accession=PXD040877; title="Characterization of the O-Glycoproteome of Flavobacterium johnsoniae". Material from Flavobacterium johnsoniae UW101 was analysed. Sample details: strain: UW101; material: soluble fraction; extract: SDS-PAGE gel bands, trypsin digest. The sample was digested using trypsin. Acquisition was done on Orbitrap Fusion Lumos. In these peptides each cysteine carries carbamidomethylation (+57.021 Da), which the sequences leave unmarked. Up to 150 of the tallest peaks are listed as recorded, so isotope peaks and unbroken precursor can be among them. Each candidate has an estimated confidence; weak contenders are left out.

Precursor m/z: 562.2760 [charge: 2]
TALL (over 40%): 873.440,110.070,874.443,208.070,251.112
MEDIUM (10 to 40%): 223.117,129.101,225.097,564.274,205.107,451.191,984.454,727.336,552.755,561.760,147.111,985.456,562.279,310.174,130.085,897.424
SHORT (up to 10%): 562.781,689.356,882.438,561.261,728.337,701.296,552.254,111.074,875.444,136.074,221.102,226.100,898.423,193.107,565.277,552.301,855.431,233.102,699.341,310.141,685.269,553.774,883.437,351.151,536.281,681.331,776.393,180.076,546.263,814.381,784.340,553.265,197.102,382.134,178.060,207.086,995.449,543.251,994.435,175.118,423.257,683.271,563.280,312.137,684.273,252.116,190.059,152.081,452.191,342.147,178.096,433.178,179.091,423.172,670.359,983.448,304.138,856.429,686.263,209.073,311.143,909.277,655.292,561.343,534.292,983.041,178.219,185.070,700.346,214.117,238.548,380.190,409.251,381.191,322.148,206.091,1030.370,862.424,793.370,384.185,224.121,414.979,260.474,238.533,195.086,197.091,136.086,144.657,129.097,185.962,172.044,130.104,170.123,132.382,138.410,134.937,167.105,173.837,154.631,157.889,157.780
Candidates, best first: {"[Delta:H(2)C(2)]-SHPSHELYK": "70%"}
Observed mass: 1122.537 Da
Assignments:
mz,ion
147.111,y1+
310.174,y2+
423.257,y3+
552.301,y4+
689.356,y5+
776.393,y6+
873.440,y7+
251.112,b2+
701.296,b6+
351.151,b6++
814.381,b7+
129.101,y1-H2O+
130.085,y1-NH3+
534.292,y4-H2O+
855.431,y7-H2O+
233.102,b2-H2O+
342.147,b6-H2O++
223.117,a2+
562.279,precursor++
197.102,internal SH-CO
207.086,internal SH-H2O
225.097,internal SH
304.138,internal HPS-H2O
322.148,internal HPS
380.190,internal HEL
451.191,internal PSHE
543.251,internal HELY
564.274,internal PSHEL
727.336,internal PSHELY
110.070,immonium H
136.074,immonium Y
111.074,immonium H iso1
130.104,y1-H2O+ iso1
224.121,a2+ iso1
226.100,internal SH iso1
252.116,b2+ iso1
452.191,internal PSHE iso1
562.781,precursor++ iso1
563.280,precursor++ iso2
565.277,internal PSHEL iso1
728.337,internal PSHELY iso1
856.429,y7-H2O+ iso1
874.443,y7+ iso1
875.444,y7+ iso2